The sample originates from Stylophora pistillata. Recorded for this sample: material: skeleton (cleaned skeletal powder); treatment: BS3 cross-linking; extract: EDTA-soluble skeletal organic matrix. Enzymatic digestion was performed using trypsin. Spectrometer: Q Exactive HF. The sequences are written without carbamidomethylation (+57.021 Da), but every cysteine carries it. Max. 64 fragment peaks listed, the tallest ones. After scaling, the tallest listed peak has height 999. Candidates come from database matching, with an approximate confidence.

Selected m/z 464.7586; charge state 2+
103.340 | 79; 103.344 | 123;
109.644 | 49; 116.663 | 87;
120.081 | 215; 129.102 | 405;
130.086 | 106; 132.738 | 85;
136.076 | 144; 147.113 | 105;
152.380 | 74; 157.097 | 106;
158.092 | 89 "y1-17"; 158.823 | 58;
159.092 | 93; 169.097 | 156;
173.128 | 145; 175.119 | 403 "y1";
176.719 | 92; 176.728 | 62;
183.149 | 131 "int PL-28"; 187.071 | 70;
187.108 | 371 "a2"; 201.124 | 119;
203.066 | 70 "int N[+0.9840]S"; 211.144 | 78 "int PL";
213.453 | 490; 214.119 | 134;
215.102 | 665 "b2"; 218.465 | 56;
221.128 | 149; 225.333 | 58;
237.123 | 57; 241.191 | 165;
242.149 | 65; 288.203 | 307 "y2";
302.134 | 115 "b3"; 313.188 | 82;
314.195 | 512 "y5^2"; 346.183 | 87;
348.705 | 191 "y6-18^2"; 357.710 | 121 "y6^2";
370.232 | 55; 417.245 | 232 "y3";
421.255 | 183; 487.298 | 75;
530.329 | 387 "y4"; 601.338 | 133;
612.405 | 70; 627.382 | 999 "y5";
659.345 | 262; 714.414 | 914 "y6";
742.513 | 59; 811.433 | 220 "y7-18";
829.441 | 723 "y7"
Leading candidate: VN[+0.9840]SPLELR
Reliability: confident, 99%
Elemental formula: C40H69N11O14
Theoretical neutral mass: 927.5025 Da
Matched intensity: 59%
Bonds covered: 7 of 7
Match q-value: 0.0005
Source protein: Mucin-4 (MUC4, A0A2B4RR96)
Neutral mass: 927.503 Da